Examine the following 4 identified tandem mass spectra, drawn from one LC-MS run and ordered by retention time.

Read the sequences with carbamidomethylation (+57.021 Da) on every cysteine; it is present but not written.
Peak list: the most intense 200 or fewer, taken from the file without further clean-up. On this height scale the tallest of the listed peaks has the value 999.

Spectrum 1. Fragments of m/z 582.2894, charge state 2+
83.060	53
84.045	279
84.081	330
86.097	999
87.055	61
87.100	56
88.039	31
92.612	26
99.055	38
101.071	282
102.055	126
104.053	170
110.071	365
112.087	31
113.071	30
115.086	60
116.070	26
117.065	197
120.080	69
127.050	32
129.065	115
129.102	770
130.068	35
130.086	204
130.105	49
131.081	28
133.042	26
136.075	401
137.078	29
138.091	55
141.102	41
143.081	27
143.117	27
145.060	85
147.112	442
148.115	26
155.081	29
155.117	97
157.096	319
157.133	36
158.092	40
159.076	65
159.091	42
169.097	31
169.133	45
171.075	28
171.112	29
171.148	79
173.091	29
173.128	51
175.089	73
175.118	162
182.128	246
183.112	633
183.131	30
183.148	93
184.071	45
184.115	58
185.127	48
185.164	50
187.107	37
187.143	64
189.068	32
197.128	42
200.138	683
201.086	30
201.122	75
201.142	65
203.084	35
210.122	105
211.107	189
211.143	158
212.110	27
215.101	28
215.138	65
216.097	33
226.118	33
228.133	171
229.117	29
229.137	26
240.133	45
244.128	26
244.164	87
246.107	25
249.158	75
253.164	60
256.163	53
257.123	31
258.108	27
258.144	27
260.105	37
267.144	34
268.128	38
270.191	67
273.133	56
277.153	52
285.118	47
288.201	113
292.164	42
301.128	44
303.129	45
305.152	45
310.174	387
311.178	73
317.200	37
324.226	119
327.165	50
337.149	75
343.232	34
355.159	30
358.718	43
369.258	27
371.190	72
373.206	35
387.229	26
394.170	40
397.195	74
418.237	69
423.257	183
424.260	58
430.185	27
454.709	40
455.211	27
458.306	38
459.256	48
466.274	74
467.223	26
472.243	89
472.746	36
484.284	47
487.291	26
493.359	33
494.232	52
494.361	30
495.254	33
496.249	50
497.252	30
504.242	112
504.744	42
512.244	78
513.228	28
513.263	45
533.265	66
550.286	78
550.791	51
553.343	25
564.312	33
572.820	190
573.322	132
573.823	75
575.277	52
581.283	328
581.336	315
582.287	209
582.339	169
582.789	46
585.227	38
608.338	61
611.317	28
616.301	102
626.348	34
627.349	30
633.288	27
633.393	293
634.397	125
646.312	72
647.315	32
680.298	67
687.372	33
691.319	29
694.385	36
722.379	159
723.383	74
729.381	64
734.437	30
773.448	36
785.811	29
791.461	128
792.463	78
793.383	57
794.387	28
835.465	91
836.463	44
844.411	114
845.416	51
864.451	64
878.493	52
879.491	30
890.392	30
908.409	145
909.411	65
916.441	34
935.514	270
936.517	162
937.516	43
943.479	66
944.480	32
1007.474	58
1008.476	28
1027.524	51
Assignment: GVVDIM[Oxidation]DRDK (prob. 99%)
Explained peaks:
  84.081 imm. K-17
  86.097 imm. L/I
  87.100 imm. L/I M+1
  88.039 imm. D
  104.053 imm. M
  112.087 imm. R-17
  129.102 a(2)
  130.086 y(1)-17
  130.105 a(2) M+1
  147.112 y(1)
  148.115 y(1) M+1
  157.096 b(2)
  244.128 y(2)-18
  256.163 b(3)
  371.190 b(4)
  397.195 y(6)(2+)
  418.237 y(3)
  454.709 y(7)(2+)
  455.211 y(7)(2+) M+1
  472.243 y(8)-64(2+)
  472.746 y(8)-64(2+) M+1
  504.242 y(8)(2+)
  504.744 y(8)(2+) M+1
  533.265 y(4)
  550.286 prec-64(2+)
  550.791 prec-64(2+) M+1
  582.287 prec(2+)
  582.789 prec(2+) M+1
  616.301 y(5)-64
  680.298 y(5)
  729.381 y(6)-64
  793.383 y(6)
  794.387 y(6) M+1
  844.411 y(7)-64
  845.416 y(7)-64 M+1
  890.392 y(7)-18
  908.409 y(7)
  909.411 y(7) M+1
  943.479 y(8)-64
  944.480 y(8)-64 M+1
  1007.474 y(8)
  1008.476 y(8) M+1
Likely also present: QVGSGTPIIYK (2+), giving b(2) 228.133, y(2) 310.174, y(3) 423.257, y(5) 633.393, y(6) 734.437, y(7) 791.461, y(8) 878.493, y(9) 935.514

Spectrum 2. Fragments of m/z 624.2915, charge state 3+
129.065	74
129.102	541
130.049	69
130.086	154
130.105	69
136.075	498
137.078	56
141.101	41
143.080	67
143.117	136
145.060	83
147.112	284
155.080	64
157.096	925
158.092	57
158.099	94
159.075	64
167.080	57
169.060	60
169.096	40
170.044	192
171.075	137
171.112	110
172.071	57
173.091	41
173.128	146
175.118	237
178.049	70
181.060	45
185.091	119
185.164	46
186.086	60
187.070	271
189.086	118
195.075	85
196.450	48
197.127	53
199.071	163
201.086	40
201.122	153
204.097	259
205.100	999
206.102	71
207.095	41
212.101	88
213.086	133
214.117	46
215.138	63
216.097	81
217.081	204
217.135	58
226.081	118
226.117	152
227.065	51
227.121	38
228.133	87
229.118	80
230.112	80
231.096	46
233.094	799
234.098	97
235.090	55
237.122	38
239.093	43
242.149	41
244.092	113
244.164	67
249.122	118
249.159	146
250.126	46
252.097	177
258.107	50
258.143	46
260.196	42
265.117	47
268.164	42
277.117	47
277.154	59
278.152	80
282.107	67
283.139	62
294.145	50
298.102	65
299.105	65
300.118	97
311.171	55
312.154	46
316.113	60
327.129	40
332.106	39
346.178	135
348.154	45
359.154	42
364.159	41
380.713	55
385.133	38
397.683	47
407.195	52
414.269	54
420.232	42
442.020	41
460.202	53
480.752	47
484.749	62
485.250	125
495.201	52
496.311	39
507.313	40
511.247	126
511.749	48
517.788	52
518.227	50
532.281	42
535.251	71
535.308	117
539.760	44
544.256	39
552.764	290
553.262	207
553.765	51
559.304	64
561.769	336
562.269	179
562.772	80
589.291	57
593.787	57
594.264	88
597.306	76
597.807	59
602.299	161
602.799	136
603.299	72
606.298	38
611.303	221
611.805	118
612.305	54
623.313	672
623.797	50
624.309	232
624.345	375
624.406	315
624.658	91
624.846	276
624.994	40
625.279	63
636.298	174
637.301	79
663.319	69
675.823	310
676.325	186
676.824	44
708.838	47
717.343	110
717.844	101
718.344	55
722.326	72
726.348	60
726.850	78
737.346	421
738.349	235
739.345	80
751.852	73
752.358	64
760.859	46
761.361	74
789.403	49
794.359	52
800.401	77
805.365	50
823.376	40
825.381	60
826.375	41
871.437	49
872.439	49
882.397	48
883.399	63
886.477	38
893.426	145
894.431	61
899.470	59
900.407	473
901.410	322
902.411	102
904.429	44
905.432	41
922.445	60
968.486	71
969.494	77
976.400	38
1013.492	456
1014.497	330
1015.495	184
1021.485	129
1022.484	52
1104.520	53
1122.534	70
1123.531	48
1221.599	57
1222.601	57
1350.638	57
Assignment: GNKPEHMVQTVETSENA (prob. 99%)
Explained peaks:
  172.071 b(2)
  186.086 y(2)-18
  187.070 y(2)-17
  204.097 y(2)
  283.139 b(3)-17
  316.113 y(3)-17
  364.159 PEH internal
  397.683 b(7)(2+)
  495.201 PEHM internal
  511.247 b(9)(2+)
  511.749 b(9)(2+) M+1
  552.764 b(10)-18(2+)
  553.262 b(10)-18(2+) M+1
  553.765 b(10)-18(2+) M+2
  561.769 b(10)(2+)
  562.269 b(10)(2+) M+1
  562.772 b(10)(2+) M+2
  594.264 PEHMV internal
  602.299 b(11)-18(2+)
  602.799 b(11)-18(2+) M+1
  603.299 b(11)-18(2+) M+2
  611.303 b(11)(2+)
  611.805 b(11)(2+) M+1
  612.305 b(11)(2+) M+2
  663.319 b(6)
  675.823 b(12)(2+)
  676.325 b(12)(2+) M+1
  676.824 b(12)(2+) M+2
  717.343 b(13)-18(2+)
  717.844 b(13)-18(2+) M+1
  718.344 b(13)-18(2+) M+2
  722.326 PEHMVQ internal
  726.348 b(13)(2+)
  726.850 b(13)(2+) M+1
  760.859 b(14)-18(2+)
  761.361 b(14)-18(2+) M+1
  794.359 b(7)
  825.381 b(15)-18(2+)
  882.397 b(16)-18(2+)
  893.426 b(8)
  894.431 b(8) M+1
  1021.485 b(9)
  1022.484 b(9) M+1
  1104.520 b(10)-18
  1122.534 b(10)
  1123.531 b(10) M+1
  1221.599 b(11)
  1222.601 b(11) M+1
  1350.638 b(12)

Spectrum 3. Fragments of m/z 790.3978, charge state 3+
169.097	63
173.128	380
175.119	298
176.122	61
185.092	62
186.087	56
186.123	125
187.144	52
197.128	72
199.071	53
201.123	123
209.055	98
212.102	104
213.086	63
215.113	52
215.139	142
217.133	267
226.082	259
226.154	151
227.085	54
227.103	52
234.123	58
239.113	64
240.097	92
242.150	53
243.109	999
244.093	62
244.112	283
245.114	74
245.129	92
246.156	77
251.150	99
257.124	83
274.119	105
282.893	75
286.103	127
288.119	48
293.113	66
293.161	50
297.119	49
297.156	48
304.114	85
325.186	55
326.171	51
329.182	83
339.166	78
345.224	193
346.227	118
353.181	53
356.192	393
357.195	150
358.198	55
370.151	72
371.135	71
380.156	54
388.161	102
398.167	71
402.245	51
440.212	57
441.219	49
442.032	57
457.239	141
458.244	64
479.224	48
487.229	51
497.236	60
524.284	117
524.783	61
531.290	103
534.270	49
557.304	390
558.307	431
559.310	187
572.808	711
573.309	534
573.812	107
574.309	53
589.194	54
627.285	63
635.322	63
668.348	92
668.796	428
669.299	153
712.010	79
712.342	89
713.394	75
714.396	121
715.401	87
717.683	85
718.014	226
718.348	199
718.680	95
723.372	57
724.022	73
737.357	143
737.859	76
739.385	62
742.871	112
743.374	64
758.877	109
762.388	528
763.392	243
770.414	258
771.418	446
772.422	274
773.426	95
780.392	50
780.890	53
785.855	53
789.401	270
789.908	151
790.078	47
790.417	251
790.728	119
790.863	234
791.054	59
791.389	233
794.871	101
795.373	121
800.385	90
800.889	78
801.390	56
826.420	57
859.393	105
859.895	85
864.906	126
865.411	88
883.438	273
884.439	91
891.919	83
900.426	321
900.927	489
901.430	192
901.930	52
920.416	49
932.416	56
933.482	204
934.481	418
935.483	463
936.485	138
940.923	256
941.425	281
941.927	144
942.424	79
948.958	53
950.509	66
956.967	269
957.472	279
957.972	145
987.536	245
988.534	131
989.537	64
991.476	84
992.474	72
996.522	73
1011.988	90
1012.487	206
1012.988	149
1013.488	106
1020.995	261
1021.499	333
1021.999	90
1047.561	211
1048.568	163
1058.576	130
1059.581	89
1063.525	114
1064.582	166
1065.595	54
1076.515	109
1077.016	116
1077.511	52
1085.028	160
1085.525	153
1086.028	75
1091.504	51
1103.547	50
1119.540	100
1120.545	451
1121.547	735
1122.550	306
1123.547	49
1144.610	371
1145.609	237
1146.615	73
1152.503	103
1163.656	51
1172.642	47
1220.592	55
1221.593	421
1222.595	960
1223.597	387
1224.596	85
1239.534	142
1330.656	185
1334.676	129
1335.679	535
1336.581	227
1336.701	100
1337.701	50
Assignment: SLQQLAEDRSNMLGSAHEVQR (prob. 90%)
Explained peaks:
  173.128 a(2)
  175.119 y(1)
  176.122 y(1) M+1
  201.123 b(2)
  329.182 b(3)
  402.245 y(3)
  440.212 b(4)-17
  457.239 b(4)
  458.244 b(4) M+1
  531.290 y(4)
  668.348 y(5)
  739.385 y(6)
  742.871 y(13)(2+)
  743.374 y(13)(2+) M+1
  800.385 y(14)(2+)
  800.889 y(14)(2+) M+1
  801.390 y(14)(2+) M+2
  826.420 y(7)
  864.906 y(15)(2+)
  865.411 y(15)(2+) M+1
  883.438 y(8)
  884.439 y(8) M+1
  891.919 y(16)-17(2+)
  900.426 y(16)(2+)
  900.927 y(16)(2+) M+1
  901.430 y(16)(2+) M+2
  901.930 y(16)(2+) M+3
  956.967 y(17)(2+)
  957.472 y(17)(2+) M+1
  957.972 y(17)(2+) M+2
  996.522 y(9)
  1011.988 y(18)-18(2+)
  1012.487 y(18)-17(2+)
  1012.988 y(18)-17(2+) M+1
  1013.488 y(18)-17(2+) M+2
  1020.995 y(18)(2+)
  1021.499 y(18)(2+) M+1
  1021.999 y(18)(2+) M+2
  1076.515 y(19)-17(2+)
  1077.016 y(19)-17(2+) M+1
  1077.511 y(19)-17(2+) M+2
  1085.028 y(19)(2+)
  1085.525 y(19)(2+) M+1
  1086.028 y(19)(2+) M+2

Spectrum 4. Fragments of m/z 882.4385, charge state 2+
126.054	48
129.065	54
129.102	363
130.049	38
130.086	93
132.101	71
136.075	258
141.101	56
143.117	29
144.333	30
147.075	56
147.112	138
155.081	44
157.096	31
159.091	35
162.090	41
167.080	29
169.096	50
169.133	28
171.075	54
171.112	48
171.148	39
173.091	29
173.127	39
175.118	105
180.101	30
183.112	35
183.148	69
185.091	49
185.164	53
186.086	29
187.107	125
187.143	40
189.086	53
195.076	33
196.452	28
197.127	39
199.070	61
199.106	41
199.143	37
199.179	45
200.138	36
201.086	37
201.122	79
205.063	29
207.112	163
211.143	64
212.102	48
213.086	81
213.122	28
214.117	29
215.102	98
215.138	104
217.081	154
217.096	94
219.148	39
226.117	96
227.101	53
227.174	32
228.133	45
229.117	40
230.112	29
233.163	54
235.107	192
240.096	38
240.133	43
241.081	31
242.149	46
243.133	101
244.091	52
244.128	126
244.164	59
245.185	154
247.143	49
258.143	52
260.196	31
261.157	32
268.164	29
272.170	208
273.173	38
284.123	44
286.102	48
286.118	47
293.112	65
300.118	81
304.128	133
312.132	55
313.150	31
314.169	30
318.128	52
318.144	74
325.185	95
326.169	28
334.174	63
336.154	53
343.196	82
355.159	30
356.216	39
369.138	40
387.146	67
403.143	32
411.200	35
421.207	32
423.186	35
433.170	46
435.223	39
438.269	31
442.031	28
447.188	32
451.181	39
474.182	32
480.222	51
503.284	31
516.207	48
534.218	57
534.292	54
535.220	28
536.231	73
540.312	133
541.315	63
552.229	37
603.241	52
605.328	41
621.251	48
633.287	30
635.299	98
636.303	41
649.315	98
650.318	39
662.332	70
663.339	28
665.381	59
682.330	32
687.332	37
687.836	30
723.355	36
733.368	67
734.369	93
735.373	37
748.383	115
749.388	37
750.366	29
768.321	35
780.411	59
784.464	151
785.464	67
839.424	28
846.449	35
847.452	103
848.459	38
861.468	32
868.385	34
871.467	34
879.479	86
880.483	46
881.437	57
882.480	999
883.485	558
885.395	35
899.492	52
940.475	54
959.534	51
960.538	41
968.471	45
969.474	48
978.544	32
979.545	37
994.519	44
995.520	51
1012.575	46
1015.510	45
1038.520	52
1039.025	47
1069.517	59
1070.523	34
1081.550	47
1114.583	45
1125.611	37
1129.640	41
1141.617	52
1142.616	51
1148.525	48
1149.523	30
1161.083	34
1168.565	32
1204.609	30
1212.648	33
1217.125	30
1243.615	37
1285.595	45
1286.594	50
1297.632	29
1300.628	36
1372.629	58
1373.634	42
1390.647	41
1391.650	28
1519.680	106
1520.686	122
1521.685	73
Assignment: FSSETSFVVDKYEIL (prob. 90%)
Explained peaks:
  132.101 y(1)
  136.075 imm. Y
  207.112 a(2)
  217.096 b(2)-18
  227.174 y(2)-18
  235.107 b(2)
  245.185 y(2)
  300.118 SET-18 internal
  304.128 b(3)-18
  314.169 VVD internal
  318.128 SET internal
  318.144 TSF-18 internal
  334.174 SFV internal
  336.154 TSF internal
  343.196 VDK internal
  356.216 y(3)-18
  421.207 KYE internal
  423.186 a(4)
  433.170 b(4)-18
  435.223 TSFV internal
  451.181 b(4)
  534.218 b(5)-18
  534.292 KYEI internal
  535.220 b(5)-18 M+1
  536.231 DKYE internal
  552.229 b(5)
  621.251 b(6)-18
  665.381 y(5)
  768.321 b(7)-18
  780.411 y(6)
  861.468 y(7)-18
  879.479 y(7)
  880.483 y(7) M+1
  885.395 b(8)
  978.544 y(8)
  979.545 y(8) M+1
  1125.611 y(9)
  1212.648 y(10)
  1372.629 b(12)-18
  1373.634 b(12)-18 M+1
  1390.647 b(12)
  1391.650 b(12) M+1
  1519.680 b(13)
  1520.686 b(13) M+1
  1521.685 b(13) M+2

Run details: Species sampled: Sparus aurata. Conditions of this sample: material: skin mucus; treatment: hypoxia. The protease used was trypsin. Instrument for these spectra: Q Exactive.